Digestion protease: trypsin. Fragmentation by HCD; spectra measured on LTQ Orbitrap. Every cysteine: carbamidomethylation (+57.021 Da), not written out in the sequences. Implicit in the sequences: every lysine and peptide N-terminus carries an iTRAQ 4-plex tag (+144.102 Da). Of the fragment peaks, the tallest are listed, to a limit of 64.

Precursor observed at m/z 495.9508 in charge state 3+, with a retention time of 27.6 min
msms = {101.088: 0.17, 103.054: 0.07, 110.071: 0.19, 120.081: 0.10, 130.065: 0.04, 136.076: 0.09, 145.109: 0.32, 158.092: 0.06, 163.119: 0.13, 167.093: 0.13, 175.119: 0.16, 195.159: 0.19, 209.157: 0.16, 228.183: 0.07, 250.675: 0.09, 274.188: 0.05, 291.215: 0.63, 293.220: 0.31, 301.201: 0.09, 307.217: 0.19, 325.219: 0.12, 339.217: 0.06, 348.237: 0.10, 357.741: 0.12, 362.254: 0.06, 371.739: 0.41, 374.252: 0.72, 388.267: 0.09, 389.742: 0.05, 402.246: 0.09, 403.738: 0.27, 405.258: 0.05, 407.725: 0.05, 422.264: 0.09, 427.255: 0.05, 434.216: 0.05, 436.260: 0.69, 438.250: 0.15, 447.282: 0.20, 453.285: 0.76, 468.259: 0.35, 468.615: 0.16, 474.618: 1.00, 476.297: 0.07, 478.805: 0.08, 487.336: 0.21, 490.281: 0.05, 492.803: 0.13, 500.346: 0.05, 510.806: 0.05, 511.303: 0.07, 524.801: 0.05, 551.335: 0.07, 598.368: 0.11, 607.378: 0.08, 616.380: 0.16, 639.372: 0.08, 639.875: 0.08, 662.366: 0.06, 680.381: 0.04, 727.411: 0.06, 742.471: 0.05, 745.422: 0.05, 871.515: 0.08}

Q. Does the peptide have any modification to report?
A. Yes, it has oxidation on M2 and oxidation on M7.

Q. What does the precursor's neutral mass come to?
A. Neutral mass = 3 × (m/z − 1.00728) = 1484.831 Da.

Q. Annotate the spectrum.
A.
145.11 whole tag
209.16 b1²⁺
274.19 y1-NH3
291.22 y1
339.22 b3²⁺
374.25 y2-CH4SO
403.74 b4²⁺
438.25 y2
468.26 b5²⁺
474.62 parent-CH4SO³⁺
487.34 y3-CH4SO
500.35 b2-CH4SO
524.80 b6²⁺
551.34 y3
616.38 y4-CH4SO
662.37 y4-H2O
680.38 y4
742.47 b4-CH4SO
745.42 y5-CH4SO
871.52 b5-CH4SO

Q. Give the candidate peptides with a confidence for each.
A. KM[+15.9949]LEEIM[+15.9949]K
Probability: 99%